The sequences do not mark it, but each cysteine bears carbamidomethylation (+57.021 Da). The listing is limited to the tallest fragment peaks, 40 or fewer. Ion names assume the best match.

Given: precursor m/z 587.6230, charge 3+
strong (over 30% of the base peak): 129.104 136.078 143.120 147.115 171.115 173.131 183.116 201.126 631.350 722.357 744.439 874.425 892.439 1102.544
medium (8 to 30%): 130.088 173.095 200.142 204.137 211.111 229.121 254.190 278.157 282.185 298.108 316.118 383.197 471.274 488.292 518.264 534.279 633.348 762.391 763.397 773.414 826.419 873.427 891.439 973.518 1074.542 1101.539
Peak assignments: 147.115 -> y1, 204.137 -> y2, 488.292 -> y5, 722.357 -> y13^2, 171.115 -> b2, 129.104 -> y1-H2O, 130.088 -> y1-NH3, 143.120 -> a2, 136.078 -> immonium Y
Top candidate: GIM[Oxidation]PDEHSNYLGNIGK, very likely
Theoretical neutral mass: 1759.8199 Da | Precursor mass error: +15.4 ppm | Intensity explained: 29% | Cleavages seen: 5 of 15 | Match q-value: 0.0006 | Observed mass: 1759.847 Da | Order not fixed by the main ion series: G1-I2, P4-L11, G12-I14
Further peaks fit a co-eluting peptide: EADIIINAGEK (2+, m/z 586.82): 316.118 -> b3, 518.264 -> y5, 631.350 -> y6, 744.439 -> y7

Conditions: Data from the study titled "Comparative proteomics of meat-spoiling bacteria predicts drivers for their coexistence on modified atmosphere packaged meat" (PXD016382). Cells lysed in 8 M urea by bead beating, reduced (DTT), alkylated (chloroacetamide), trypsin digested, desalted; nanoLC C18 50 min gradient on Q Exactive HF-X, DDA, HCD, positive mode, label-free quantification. Experimental condition: material: bacterial cells; medium: meat simulation medium; time: exponential growth phase. Digest: trypsin. Instrument used: Q Exactive HF-X. Fragmentation used: HCD.